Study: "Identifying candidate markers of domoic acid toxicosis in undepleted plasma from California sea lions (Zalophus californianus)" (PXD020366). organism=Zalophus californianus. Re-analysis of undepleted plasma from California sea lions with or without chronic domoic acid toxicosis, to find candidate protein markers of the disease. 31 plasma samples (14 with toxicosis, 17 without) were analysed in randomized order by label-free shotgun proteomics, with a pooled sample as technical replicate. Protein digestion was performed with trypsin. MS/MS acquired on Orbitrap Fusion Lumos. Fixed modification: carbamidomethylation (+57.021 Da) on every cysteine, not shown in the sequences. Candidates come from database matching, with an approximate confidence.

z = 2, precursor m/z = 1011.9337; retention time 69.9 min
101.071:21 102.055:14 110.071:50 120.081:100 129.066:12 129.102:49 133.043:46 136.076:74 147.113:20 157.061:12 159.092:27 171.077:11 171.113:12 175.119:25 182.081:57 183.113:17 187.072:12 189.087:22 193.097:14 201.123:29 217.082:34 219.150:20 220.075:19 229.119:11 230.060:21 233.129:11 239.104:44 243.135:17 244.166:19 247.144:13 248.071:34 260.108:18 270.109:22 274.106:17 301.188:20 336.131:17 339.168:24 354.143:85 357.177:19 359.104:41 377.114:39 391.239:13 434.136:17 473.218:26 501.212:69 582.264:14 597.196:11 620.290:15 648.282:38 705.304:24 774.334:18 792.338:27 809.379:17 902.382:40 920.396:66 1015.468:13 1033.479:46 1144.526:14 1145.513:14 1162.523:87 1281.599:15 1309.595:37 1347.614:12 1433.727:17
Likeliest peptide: TDHFFGSQLEFVCSEGY
Probability: 99%
Next best: n/a
Modified residues: only the fixed ones
Calculated monoisotopic mass: 2021.8465 Da
Error: +3.1 ppm
Share of listed intensity explained: 75%
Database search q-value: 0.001
Protein: C4b-binding protein alpha chain isoform X1 (C4BPA, A0A6J2ESF8)
Location: 156-172
Termini: one end was not made by the enzyme
Labelled peaks:
120.081,immonium F
1162.523,b10+
354.143,b3+
136.076,immonium Y
501.212,b4+
920.396,b8+
182.081,y1+
110.071,immonium H
133.043,immonium C(cam)
1033.479,b9+
239.104,y2+
359.104,internal CSE-H2O
902.382,b8-H2O+
377.114,internal CSE
648.282,b5+
1309.595,b11+
217.082,b2+
248.071,internal CS
792.338,b7+
473.218,a4+
705.304,b6+
189.087,a2+
230.060,internal CS-H2O
101.071,immonium Q
219.150,internal FV-CO
220.075,internal CS-CO
774.334,b7-H2O+
260.108,internal VC
434.136,internal CSEG
274.106,internal SEG
336.131,b3-H2O+
243.135,internal LE
620.290,a5+
1281.599,a11+
102.055,immonium E
247.144,internal FV
1015.468,b9-H2O+
187.072,internal EG
597.196,y5-H2O+